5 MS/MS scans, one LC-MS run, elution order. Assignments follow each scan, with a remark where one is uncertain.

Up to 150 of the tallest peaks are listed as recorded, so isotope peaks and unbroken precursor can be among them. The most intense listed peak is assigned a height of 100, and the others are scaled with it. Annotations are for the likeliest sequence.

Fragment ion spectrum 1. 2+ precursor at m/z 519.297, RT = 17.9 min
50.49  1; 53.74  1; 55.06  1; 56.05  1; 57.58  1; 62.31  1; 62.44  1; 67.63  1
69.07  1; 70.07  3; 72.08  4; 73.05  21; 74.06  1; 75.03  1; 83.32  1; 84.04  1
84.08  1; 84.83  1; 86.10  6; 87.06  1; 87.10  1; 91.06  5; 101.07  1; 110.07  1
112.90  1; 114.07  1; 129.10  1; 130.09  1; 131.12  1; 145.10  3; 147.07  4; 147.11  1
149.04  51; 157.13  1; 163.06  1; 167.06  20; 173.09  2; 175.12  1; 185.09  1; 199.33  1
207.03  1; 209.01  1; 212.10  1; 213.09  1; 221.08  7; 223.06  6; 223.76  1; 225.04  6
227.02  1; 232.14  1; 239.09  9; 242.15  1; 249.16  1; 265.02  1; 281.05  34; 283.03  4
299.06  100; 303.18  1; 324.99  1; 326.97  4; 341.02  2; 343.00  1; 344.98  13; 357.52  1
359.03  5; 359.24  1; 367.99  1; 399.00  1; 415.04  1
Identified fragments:
* 175.12 = y1 +R
* 232.14 = y2 +G
* 303.18 = y3 +A
* 173.09 = b2 +TA
* 74.06 = a1
* 145.10 = a2
* 84.04 = immonium Q-NH3
* 86.10 = immonium L/I
* 101.07 = immonium Q
* 110.07 = immonium H
* 87.10 = immonium L/I+i
Likeliest peptide: TAIQLAHAGR - 0.60

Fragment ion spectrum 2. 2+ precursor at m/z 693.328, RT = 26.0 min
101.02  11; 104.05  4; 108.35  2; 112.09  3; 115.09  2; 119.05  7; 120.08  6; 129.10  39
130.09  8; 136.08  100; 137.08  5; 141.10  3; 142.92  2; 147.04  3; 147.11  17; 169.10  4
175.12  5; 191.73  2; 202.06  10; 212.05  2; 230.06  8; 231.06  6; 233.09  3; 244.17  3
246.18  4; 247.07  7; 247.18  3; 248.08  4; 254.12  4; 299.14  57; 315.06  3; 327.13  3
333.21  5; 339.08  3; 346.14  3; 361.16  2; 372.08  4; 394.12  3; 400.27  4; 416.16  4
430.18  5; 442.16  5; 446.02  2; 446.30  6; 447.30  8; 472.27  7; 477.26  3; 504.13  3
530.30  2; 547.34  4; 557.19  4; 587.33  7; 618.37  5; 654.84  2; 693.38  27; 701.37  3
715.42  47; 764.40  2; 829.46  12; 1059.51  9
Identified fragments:
* 147.11 = y1 +K
* 244.17 = y2 +P
* 400.27 = y3 +R
* 547.34 = y4 +F
* 618.37 = y5 +A
* 715.42 = y6 +P
* 829.46 = y7 +N
* 1059.51 = y9 +DD
* 327.13 = b2 +YY
* 442.16 = b3 +D
* 557.19 = b4 +D
* 129.10 = y1-H2O
* 130.09 = y1-NH3
* 530.30 = y4-NH3
* 299.14 = a2
* 141.10 = int PA-CO
* 169.10 = int PA
* 231.06 = int DD
* 394.12 = int YDD
* 472.27 = int PAFR
* 112.09 = immonium R-NH3
* 120.08 = immonium F
* 136.08 = immonium Y
* 137.08 = immonium Y+i
Likeliest peptide: YYDDNPAFRPK - 0.99

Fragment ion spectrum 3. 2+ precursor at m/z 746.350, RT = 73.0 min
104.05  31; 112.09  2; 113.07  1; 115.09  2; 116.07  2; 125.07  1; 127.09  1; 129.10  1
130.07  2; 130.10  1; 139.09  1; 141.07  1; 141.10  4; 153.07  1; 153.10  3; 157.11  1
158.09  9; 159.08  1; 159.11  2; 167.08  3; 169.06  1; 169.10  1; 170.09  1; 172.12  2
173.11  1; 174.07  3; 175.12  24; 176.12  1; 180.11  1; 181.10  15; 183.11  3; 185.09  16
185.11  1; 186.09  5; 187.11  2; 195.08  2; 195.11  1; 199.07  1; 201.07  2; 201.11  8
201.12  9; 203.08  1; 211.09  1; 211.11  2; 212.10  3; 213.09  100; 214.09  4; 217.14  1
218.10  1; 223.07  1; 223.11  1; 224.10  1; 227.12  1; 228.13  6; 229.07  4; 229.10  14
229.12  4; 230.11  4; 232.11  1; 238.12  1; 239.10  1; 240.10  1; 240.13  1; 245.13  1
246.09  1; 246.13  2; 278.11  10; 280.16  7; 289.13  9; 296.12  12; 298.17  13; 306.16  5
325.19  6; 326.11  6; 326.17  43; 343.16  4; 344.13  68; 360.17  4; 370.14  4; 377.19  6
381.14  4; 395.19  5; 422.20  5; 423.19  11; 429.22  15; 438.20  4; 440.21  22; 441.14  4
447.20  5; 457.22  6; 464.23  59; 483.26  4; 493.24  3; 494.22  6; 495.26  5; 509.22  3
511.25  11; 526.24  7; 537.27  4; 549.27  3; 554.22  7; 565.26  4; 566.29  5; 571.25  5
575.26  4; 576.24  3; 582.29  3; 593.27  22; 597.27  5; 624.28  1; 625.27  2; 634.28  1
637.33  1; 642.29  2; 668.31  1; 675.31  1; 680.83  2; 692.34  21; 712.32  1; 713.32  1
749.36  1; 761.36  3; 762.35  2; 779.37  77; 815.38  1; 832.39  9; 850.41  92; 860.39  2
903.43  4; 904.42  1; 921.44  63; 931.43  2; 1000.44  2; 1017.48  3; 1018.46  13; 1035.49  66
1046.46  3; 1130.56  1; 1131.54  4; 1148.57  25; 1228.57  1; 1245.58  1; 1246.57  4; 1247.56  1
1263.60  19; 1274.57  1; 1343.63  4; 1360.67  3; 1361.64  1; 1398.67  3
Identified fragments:
* 175.12 = y1 +R
* 306.16 = y2 +M
* 377.19 = y3 +A
* 464.23 = y4 +S
* 593.27 = y5 +E
* 692.34 = y6 +V
* 779.37 = y7 +S
* 850.41 = y8 +A
* 921.44 = y9 +A
* 1035.49 = y10 +N
* 1148.57 = y11 +L
* 1263.60 = y12 +D
* 680.83 = y13(2+) +P
* 229.10 = b2 +MP
* 344.13 = b3 +D
* 457.22 = b4 +L
* 571.25 = b5 +N
* 642.29 = b6 +A
* 713.32 = b7 +A
* 157.11 = y1-H2O
* 158.09 = y1-NH3
* 289.13 = y2-NH3
* 360.17 = y3-NH3
* 447.20 = y4-NH3
* 575.26 = y5-H2O
* 576.24 = y5-NH3
* 675.31 = y6-NH3
* 761.36 = y7-H2O
* 762.35 = y7-NH3
* 832.39 = y8-H2O
* 903.43 = y9-H2O
* 904.42 = y9-NH3
* 1017.48 = y10-H2O
* 1018.46 = y10-NH3
* 1130.56 = y11-H2O
* 1131.54 = y11-NH3
* 1245.58 = y12-H2O
* 1246.57 = y12-NH3
* 1343.63 = y13-NH3
* 211.09 = b2-H2O
* 326.11 = b3-H2O
* 554.22 = b5-NH3
* 624.28 = b6-H2O
* 625.27 = b6-NH3
* 201.11 = a2
* 429.22 = a4
* 141.07 = int AS-H2O
* 159.08 = int AS
* 159.11 = int SV-CO
* 169.10 = int SV-H2O
* 185.09 = int PD-CO
* 186.09 = int NA
* 187.11 = int SV
* 201.12 = int DL-CO
* 203.08 = int AM
* 212.10 = int AAS-H2O
* 213.09 = int PD
* 228.13 = int LN
* 229.12 = int DL
* 230.11 = int AAS
* 326.17 = int PDL
* 343.16 = int DLN
* 440.21 = int PDLN
* 511.25 = int PDLNA
* 582.29 = int PDLNAA
* 104.05 = immonium M
* 112.09 = immonium R-NH3
* 176.12 = y1+i
* 214.09 = int PD+i
Likeliest peptide: MPDLNAASVESAMR - 0.99

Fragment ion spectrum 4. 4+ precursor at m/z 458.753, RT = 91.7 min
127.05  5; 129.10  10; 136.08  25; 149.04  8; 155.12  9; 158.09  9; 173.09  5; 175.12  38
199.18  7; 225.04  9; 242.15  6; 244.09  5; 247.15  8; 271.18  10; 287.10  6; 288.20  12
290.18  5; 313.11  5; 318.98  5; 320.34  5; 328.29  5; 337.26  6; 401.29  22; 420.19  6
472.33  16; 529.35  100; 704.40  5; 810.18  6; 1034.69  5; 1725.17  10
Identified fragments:
* 175.12 = y1 +R
* 288.20 = y2 +L
* 401.29 = y3 +L
* 472.33 = y4 +A
* 529.35 = y5 +G
* 704.40 = b6
* 158.09 = y1-NH3
* 271.18 = y2-NH3
* 337.26 = b3-H2O
* 242.15 = int IGA
* 244.09 = int AGD
* 287.10 = int GDN
* 136.08 = immonium Y
Likeliest peptide: KLLDYAEAGDNIGALLR - 0.90

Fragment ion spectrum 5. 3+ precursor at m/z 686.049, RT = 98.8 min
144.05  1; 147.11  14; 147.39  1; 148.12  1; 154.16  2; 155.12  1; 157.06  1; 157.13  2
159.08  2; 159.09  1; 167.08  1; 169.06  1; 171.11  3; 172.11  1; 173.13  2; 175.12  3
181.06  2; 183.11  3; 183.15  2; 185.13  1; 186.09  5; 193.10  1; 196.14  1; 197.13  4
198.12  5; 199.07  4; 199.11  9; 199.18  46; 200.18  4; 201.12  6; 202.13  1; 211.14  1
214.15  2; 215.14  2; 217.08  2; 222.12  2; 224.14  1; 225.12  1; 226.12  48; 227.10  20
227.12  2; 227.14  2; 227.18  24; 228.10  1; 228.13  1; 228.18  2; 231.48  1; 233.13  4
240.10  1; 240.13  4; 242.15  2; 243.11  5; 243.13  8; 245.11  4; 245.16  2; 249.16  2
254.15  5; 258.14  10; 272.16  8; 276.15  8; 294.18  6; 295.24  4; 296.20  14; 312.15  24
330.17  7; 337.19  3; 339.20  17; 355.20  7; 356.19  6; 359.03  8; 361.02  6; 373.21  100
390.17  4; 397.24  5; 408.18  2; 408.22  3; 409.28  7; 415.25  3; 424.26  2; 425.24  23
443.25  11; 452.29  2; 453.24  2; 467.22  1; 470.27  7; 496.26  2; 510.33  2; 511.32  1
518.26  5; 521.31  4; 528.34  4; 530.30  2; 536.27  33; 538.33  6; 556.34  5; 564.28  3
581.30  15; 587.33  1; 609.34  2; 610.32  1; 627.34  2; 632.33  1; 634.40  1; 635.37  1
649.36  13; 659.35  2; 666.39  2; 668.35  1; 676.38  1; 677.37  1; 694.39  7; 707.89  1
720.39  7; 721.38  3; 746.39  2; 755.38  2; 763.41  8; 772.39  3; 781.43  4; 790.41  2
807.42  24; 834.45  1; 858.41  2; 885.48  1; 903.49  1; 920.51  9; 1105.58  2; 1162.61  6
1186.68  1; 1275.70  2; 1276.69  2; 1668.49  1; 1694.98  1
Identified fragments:
* 147.11 = y1 +K
* 276.15 = y2 +E
* 373.21 = y3 +P
* 536.27 = y4 +Y
* 649.36 = y5 +L
* 720.39 = y6 +A
* 807.42 = y7 +S
* 920.51 = y8 +L
* 1105.58 = y10 +GQ
* 1162.61 = y11 +G
* 1275.70 = y12 +L
* 227.18 = b2 +II
* 443.25 = b4 +ES
* 556.34 = b5 +L
* 258.14 = y2-H2O
* 355.20 = y3-H2O
* 518.26 = y4-H2O
* 632.33 = y5-NH3
* 425.24 = b4-H2O
* 538.33 = b5-H2O
* 635.37 = b6-H2O
* 199.18 = a2
* 415.25 = a4
* 528.34 = a5
* 157.13 = int AL-CO
* 159.08 = int SA
* 171.11 = int LG
* 173.13 = int SL-CO
* 183.11 = int SL-H2O
* 183.15 = int LP-CO
* 185.13 = int AL
* 186.09 = int GQ
* 198.12 = int PQ-CO
* 199.07 = int ES-H2O
* 199.11 = int PE-CO
* 201.12 = int SL
* 211.14 = int LP
* 214.15 = int QL-CO
* 215.14 = int IE-CO
* 217.08 = int ES
* 225.12 = int IE-H2O
* 226.12 = int PQ
* 227.10 = int PE
* 228.13 = int LGG
* 242.15 = int QL
* 243.11 = int GGQ
* 243.13 = int IE
* 254.15 = int LSA-H2O
* 272.16 = int LSA
* 312.15 = int IES-H2O
* 330.17 = int IES
* 339.20 = int LPQ
* 390.17 = int YPE
* 452.29 = int LPQL
* 581.30 = int PQLGGQ
* 148.12 = y1+i
* 200.18 = a2+i
* 202.13 = int SL+i
* 227.12 = int PQ+i
* 228.18 = b2+i
Likeliest peptide: IIESLPQLGGQLSALYPEK - 0.99

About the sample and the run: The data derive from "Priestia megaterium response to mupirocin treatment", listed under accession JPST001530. Taxon: Priestia megaterium NBRC 15308 = ATCC 14581. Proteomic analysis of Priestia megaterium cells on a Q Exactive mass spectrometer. Conditions of this sample: strain: NBRC 15308 (ATCC 14581). The peptides come from proteins digested with trypsin. Mass spectrometer: Q Exactive.